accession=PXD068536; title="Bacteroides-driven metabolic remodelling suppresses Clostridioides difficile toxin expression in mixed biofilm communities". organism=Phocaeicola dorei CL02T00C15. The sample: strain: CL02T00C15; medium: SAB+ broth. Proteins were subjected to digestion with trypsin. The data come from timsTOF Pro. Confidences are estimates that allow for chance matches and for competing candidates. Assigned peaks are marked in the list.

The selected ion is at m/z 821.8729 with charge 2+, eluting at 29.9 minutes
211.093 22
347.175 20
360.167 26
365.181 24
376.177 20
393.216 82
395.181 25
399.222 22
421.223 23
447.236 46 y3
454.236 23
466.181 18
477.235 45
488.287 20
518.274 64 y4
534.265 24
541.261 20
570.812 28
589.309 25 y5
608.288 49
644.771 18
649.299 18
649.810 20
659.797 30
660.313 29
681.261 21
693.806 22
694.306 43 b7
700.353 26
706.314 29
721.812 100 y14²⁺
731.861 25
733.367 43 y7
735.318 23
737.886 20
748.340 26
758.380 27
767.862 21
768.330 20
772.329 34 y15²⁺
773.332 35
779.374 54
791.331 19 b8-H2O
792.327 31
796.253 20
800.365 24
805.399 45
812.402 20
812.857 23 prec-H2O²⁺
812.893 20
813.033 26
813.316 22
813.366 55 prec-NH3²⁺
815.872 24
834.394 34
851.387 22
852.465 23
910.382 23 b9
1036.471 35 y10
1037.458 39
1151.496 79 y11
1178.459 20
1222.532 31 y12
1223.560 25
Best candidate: VTGYADSDTGSAAWNK (99%)
Share of listed intensity explained: 31%; Bonds covered: 10 of 15; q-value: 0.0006